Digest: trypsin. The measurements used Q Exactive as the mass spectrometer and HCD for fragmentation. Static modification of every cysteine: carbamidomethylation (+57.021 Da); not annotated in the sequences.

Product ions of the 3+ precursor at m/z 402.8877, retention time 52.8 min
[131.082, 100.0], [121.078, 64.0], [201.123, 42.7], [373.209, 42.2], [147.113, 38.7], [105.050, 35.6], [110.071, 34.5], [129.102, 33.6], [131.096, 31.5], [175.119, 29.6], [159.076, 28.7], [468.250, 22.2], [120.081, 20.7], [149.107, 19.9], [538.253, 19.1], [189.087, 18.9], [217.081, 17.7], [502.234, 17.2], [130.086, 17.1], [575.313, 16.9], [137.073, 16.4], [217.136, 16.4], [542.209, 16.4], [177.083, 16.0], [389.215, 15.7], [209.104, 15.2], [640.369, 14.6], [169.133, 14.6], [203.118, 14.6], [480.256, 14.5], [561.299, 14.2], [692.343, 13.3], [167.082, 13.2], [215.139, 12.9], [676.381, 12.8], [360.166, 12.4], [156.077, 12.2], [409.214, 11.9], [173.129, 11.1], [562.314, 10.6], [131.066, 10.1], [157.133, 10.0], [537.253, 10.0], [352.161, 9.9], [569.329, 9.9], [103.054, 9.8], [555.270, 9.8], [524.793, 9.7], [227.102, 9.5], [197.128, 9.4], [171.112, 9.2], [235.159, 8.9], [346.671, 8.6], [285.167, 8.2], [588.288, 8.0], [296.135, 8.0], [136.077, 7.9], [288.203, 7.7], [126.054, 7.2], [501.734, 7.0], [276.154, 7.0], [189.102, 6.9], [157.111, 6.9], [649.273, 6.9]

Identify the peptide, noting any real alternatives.
  SALGTHAPVPEK, 99%

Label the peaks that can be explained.
147.113 (y1 +K) | 276.154 (y2 +E) | 373.209 (y3 +P) | 569.329 (y5 +PV) | 285.167 (y5^2+) | 640.369 (y6 +A) | 389.215 (y7^2+ +H) | 468.250 (y9^2+ +GT) | 524.793 (y10^2+ +L) | 159.076 (b2 +SA) | 129.102 (y1-H2O) | 130.086 (y1-NH3) | 131.082 (a2) | 296.135 (GTH internal) | 110.071 (immonium H)

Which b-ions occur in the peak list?
b2.

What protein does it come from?
Uncharacterized protein (LOC112279313, A0A7I4FMU4), residues 39 to 50; number of other genes with the same peptide: 2.